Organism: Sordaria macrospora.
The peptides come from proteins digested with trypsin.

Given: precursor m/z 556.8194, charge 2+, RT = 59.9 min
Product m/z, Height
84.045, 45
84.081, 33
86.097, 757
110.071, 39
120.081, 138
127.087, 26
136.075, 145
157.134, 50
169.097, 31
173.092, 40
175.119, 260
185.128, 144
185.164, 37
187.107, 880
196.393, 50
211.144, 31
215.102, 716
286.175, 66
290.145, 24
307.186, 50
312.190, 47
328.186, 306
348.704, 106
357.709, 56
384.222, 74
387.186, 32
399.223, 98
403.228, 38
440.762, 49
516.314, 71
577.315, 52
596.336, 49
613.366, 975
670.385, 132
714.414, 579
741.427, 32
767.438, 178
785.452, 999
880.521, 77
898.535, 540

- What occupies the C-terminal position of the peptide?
  Residue: arginine (R).

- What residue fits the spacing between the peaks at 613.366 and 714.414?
  Subtraction gives 101.048, which matches the residue mass of threonine (T) (101.048).

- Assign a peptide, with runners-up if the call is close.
    DVIATPLLDR	99%

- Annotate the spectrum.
  86.097 → imm L/I
157.134 → internal IA-CO
173.092 → internal AT
175.119 → y1
185.128 → internal IA
187.107 → a2
211.144 → internal PL
215.102 → b2
286.175 → internal IAT
290.145 → y2
307.186 → y5(2+)
312.190 → internal TPL
328.186 → b3
348.704 → y6-H2O(2+)
357.709 → y6(2+)
384.222 → y7-H2O(2+)
399.223 → b4
403.228 → y3
440.762 → y8-H2O(2+)
516.314 → y4
596.336 → y5-NH3
613.366 → y5
714.414 → y6
767.438 → y7-H2O
785.452 → y7
880.521 → y8-H2O
898.535 → y8

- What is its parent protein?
  Trehalose-6-phosphate phosphatase (SMACR_07606, A0A8S9A197), residues 699 to 708.

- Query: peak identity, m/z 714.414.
  The signal at m/z 714.414 is annotated y6: the last 6 residues (TPLLDR), charge 1+.

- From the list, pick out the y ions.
  y1, y2, y3, y4, y5, y6, y7 and y8.

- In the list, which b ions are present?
  b2, b3 and b4.